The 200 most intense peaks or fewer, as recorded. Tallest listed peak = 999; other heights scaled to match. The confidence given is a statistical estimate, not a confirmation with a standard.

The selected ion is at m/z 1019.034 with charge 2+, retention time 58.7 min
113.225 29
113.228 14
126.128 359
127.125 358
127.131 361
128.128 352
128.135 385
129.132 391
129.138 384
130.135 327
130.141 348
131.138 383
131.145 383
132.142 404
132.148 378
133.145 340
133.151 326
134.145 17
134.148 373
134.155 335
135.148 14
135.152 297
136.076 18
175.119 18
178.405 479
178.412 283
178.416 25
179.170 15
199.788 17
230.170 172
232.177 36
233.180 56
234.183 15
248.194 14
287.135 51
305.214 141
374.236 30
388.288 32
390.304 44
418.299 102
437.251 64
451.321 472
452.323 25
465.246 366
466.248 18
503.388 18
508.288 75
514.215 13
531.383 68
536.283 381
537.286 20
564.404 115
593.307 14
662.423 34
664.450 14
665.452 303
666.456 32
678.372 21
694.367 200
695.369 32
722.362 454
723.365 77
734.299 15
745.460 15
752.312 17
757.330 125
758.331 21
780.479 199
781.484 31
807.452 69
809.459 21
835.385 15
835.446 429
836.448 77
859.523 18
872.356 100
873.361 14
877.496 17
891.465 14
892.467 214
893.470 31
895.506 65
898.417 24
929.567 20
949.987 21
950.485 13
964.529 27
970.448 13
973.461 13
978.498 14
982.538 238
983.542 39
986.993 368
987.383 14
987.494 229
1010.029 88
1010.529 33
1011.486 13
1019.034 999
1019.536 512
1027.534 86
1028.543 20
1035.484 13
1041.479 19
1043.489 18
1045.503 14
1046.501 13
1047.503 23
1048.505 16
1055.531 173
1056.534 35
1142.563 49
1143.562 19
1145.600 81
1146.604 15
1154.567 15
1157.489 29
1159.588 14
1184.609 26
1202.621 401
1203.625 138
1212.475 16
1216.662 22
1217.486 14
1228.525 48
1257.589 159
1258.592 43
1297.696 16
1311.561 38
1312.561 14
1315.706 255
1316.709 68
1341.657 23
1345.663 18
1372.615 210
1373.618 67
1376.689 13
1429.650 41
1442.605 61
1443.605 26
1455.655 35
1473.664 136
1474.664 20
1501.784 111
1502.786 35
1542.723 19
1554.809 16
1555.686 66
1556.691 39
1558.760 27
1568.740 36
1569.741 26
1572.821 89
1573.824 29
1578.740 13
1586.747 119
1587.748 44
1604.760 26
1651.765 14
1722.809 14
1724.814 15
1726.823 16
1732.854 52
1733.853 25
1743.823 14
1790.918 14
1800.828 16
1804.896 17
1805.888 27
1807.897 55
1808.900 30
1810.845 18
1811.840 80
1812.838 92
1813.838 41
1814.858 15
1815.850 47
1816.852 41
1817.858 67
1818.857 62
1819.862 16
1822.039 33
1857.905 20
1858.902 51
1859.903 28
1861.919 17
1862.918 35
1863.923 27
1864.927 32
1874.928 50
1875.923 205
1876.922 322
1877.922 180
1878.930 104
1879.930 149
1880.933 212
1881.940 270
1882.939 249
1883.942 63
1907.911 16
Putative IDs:
* [TMTpro]-C[Carbamidomethyl]AWLGYSDDTLK[TMTpro] - 0.99
Backbone bonds with an ion: 11 of 11
Organism: Homo sapiens
Neutral mass: 2036.053 Da
Explained peaks: 451.321 y1, 564.404 y2, 665.452 y3, 780.479 y4, 895.506 y5, 982.538 y6, 1145.600 y7, 1202.621 y8, 1315.706 y9, 1501.784 y10, 1572.821 y11, 465.246 b1, 536.283 b2, 722.362 b3, 835.446 b4, 892.467 b5, 1055.531 b6, 1142.563 b7, 1257.589 b8, 1372.615 b9, 1473.664 b10, 1586.747 b11, 877.496 y5-18, 964.529 y6-18, 1184.609 y8-18, 593.307 y8-17^2+, 1297.696 y9-18, 1554.809 y11-18, 1455.655 b10-18, 1568.740 b11-18, 437.251 a1, 508.288 a2, 694.367 a3, 807.452 a4, 1027.534 a6, 1558.760 a11, 1010.029 precursor-18^2+, 1019.034 precursor^2+, 136.076 immonium Y, 305.214 tag ion, 126.128 reporter ion, 127.125 reporter ion, 127.131 reporter ion, 128.128 reporter ion, 128.135 reporter ion, 129.132 reporter ion, 129.138 reporter ion, 130.135 reporter ion, 130.141 reporter ion, 131.138 reporter ion, 131.145 reporter ion, 132.142 reporter ion, 132.148 reporter ion, 133.145 reporter ion, 133.151 reporter ion, 134.145 reporter ion, 134.148 reporter ion, 134.155 reporter ion, 135.148 reporter ion, 135.152 reporter ion, 452.323 y1 isotope, 466.248 b1 isotope, 537.286 b2 isotope, 666.456 y3 isotope, 695.369 a3 isotope, 723.365 b3 isotope, 781.484 y4 isotope, 836.448 b4 isotope, 893.470 b5 isotope, 983.542 y6 isotope, 1010.529 precursor-18^2+ isotope, 1019.536 precursor^2+ isotope, 1028.543 a6 isotope, 1056.534 b6 isotope, 1143.562 b7 isotope, 1146.604 y7 isotope, 1203.625 y8 isotope, 1258.592 b8 isotope, 1316.709 y9 isotope, 1373.618 b9 isotope, 1474.664 b10 isotope, 1502.786 y10 isotope, 1569.741 b11-18 isotope, 1573.824 y11 isotope, 1587.748 b11 isotope

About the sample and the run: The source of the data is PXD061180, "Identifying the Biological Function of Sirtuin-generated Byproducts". The origin of the sample is Homo sapiens. Peptides were generated by digestion with trypsin. The fragmentation method was HCD, and the measurements were made on Orbitrap Fusion Lumos.